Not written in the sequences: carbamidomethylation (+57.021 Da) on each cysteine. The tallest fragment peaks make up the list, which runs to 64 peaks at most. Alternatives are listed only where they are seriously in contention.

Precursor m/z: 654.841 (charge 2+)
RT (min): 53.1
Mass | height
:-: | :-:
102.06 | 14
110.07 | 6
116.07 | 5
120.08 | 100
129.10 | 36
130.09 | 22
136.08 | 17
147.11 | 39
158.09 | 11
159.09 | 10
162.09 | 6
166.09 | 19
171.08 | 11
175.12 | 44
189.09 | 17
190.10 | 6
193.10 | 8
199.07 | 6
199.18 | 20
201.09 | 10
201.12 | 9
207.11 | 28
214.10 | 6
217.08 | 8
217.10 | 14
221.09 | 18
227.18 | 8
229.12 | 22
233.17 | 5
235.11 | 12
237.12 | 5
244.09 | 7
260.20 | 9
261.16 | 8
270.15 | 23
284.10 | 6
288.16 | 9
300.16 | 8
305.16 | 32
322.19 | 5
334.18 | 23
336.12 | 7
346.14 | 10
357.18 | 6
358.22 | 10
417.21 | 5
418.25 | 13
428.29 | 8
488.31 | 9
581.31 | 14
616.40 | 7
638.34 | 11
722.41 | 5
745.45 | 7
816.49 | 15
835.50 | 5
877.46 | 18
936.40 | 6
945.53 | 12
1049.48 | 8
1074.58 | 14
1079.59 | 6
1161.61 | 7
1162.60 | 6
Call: FSEEAEKDLIK (very high, 99%)
Mods: none | Monoisotopic mass: 1307.6609 Da | Intensity explained: 43% | Cleavages seen: 10 of 10 | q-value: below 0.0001 | Protein match: Ist2p (IST2, A0A1D8PE41) | Residues: 69-79 | Measured neutral mass: 1307.667 Da | Stretches of unproven order: none
Assigned peaks:
147.11 → y1+
260.20 → y2+
488.31 → y4+
616.40 → y5+
745.45 → y6+
816.49 → y7+
945.53 → y8+
1074.58 → y9+
1161.61 → y10+
581.31 → y10++
235.11 → b2+
936.40 → b8+
1049.48 → b9+
129.10 → y1-H2O+
130.09 → y1-NH3+
217.10 → b2-H2O+
346.14 → b3-H2O+
207.11 → a2+
102.06 → Imm-E
120.08 → Imm-F

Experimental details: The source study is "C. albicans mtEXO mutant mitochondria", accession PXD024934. Material from Candida albicans was analysed. Experimental condition: material: isolated mitochondria; extract: FASP trypsin digest. Proteins were subjected to digestion with trypsin. Spectra were recorded on LTQ Orbitrap Elite using HCD fragmentation.